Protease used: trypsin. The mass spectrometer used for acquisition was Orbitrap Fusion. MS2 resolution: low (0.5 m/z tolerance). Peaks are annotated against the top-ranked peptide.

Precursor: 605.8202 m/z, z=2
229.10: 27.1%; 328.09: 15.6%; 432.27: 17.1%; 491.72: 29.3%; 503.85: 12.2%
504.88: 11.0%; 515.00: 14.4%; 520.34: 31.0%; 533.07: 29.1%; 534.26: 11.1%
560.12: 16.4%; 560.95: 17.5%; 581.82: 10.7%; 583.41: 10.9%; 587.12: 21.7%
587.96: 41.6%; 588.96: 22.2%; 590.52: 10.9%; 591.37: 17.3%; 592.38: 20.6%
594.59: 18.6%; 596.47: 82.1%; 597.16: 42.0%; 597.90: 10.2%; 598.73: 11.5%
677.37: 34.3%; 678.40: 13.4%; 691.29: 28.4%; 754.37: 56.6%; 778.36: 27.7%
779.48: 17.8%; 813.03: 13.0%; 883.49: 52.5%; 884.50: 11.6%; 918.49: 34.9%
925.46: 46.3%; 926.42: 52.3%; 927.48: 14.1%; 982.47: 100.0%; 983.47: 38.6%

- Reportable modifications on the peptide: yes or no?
  No modification to report.

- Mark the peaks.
  520.34	y4
591.37	y5 +A
754.37	y6 +Y
883.49	y7 +E
982.47	y8 +V
491.72	y8^2
229.10	b2 +VE
328.09	b3 +V
691.29	b6 +EYA
596.47	p-H2O^2
884.50	y7 13C
983.47	y8 13C

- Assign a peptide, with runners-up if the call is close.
  VEVEYAPLYK, 99%

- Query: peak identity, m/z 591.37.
  m/z 591.37 corresponds to y5, i.e. the last 5 residues (APLYK), charge 1+.